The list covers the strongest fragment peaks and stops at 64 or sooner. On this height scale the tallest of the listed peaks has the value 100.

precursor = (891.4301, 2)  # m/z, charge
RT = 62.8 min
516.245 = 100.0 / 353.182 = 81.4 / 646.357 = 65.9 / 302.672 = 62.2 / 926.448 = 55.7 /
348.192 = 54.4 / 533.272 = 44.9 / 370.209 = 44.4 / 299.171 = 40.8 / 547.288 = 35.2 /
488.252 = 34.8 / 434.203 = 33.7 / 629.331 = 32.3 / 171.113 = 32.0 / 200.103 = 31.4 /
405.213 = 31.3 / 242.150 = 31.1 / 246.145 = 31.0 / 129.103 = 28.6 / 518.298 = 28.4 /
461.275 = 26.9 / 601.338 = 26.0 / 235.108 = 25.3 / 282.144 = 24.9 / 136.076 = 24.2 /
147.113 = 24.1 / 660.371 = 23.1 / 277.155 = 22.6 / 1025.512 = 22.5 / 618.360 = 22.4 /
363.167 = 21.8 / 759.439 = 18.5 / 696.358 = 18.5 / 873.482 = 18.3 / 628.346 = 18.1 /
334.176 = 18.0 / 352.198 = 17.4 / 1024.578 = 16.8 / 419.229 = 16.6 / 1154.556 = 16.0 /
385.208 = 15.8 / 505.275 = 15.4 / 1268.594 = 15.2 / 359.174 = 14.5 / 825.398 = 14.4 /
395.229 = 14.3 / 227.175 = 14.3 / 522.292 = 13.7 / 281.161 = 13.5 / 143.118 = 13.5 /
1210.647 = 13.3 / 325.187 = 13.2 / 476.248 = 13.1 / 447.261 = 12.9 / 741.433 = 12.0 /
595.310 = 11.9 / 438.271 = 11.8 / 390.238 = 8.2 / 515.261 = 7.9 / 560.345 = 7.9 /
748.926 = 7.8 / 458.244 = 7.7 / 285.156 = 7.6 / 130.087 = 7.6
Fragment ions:
y8	926.448
b2	171.113
y1-18	129.103
y1	147.113
y9	1025.512
y6	696.358
y10	1154.556
b4	385.208
y11	1268.594
y7	825.398
y3	395.229
a2	143.118
y5	595.310
y1-17	130.087
Putative IDs:
* LGVDENEVTETAEFTK | secure
Modifications: none
Elemental formula: C76H120N18O31
Mass error: +5.0 ppm
Matched intensity: 18%
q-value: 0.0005
Observed mass: 1780.846 Da

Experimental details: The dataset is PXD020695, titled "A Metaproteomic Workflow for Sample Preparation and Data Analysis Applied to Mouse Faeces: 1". The protease here was trypsin. Recorded with HCD fragmentation (instrument: Q Exactive HF).